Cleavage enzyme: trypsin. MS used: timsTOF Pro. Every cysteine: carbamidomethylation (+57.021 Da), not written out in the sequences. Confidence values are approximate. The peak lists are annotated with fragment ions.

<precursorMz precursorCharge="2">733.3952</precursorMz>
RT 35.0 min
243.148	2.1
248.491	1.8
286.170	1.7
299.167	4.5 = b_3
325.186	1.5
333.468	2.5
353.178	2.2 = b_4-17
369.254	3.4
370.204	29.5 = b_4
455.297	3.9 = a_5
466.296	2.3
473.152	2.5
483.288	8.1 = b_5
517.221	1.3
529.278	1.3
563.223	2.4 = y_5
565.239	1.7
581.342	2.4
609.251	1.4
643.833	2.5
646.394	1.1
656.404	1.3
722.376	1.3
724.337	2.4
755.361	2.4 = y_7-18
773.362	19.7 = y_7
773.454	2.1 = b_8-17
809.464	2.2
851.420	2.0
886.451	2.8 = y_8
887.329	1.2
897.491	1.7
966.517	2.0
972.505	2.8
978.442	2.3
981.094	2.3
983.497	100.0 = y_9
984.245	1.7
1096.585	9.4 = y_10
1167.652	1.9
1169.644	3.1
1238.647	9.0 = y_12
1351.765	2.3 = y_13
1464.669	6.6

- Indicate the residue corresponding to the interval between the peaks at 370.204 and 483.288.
  The gap is 113.084, which matches leucine or isoleucine (L/I), residue mass 113.084.

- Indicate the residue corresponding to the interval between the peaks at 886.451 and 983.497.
  The gap comes to 97.046. The residue that fits is proline (P), residue mass 97.053.

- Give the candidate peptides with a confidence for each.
  NIAAIPIPLGEDDK, 99%